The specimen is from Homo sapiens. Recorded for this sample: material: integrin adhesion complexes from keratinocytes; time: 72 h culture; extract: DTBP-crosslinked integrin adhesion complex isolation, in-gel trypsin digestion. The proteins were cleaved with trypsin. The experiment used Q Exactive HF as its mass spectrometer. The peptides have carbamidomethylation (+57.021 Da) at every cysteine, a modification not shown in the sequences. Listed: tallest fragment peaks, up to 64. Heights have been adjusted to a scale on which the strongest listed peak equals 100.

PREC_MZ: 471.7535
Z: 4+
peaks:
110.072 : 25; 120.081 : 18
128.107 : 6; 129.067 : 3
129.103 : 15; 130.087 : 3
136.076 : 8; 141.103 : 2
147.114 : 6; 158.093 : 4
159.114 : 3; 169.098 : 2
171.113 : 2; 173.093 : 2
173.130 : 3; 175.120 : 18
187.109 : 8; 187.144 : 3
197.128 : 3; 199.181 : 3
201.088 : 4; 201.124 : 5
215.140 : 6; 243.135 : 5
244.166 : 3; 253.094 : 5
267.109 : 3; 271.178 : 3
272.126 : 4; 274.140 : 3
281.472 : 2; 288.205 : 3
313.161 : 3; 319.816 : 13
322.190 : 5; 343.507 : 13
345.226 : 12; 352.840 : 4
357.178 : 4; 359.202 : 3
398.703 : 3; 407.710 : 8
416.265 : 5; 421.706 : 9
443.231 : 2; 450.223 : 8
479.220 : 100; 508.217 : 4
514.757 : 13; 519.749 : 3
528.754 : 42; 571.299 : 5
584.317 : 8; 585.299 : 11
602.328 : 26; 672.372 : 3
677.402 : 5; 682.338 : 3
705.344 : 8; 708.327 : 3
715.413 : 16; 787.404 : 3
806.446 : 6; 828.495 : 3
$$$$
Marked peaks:
  175.12 y1
  288.21 y2
  345.23 y3
  416.27 y4
  602.33 y6
  715.41 y7
  828.50 y8
  313.16 b3
  450.22 b4
  274.14 b5^2
  705.34 b7
  421.71 b8^2
  281.47 b8^3
  479.22 b9^2
  319.82 b9^3
  528.75 b10^2
  352.84 b10^3
  585.30 b11^2
  158.09 y1-NH3
  271.18 y2-NH3
  584.32 y6-H2O
  519.75 b10-H2O^2
  129.07 a2
  171.11 internal GL
  215.14 internal LE-CO
  243.14 internal LE
  253.09 internal HD
  508.22 internal PSAHD
  110.07 Imm-H
Suggested sequence: (+42.01)-GGRHPSAHDVILEGAGLR
Confidence: good, 85%
Mods: acetylation on the N-terminus | Molecular formula: C80H130N28O25 | Precursor mass error: +4.6 ppm | Backbone bonds with an ion: 13 of 17 | From protein: Laminin subunit gamma-2 (LAMC2, Q13753)